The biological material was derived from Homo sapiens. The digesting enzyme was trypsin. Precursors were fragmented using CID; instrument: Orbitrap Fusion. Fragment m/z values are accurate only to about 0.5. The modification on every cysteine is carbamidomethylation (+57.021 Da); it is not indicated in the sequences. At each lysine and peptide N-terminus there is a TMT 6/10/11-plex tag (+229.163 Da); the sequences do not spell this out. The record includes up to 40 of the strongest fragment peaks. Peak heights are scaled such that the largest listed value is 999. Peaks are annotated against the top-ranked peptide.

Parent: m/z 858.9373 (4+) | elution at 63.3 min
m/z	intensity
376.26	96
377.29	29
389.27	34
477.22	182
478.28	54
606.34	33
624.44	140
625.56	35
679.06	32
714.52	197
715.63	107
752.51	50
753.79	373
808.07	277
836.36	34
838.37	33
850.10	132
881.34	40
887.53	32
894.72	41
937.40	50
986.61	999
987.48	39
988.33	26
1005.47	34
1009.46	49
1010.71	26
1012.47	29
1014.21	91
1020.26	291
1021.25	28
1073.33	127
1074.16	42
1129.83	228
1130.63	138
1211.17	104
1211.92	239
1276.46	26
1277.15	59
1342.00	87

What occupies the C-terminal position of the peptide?
The residue is lysine (K).

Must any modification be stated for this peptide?
Yep: oxidation on M1.

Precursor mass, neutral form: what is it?
From (m/z − 1.00728) × 4 we get 3431.720 Da.

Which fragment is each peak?
y1 +K (376.26) | y2 +T (477.22) | y3 +F (624.44) | y4 +Q (752.51) | y6 +ME (1012.47) | b10++ (679.06) | b11++ +A (714.52) | b13++ +PF (836.36) | b17++ (1073.33) | b18++ +L (1129.83) | b19++ +Y (1211.17) | y3-H2O (606.34) | b12-H2O++ (753.79) | y2 13C (478.28) | y3 13C (625.56)

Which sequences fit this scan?
M(ox)FPTIGDVHLAPFTDEQLYMEQFTK (almost certain)

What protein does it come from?
Histone-arginine methyltransferase CARM1 (CARM1, Q86X55), residues 285 to 309.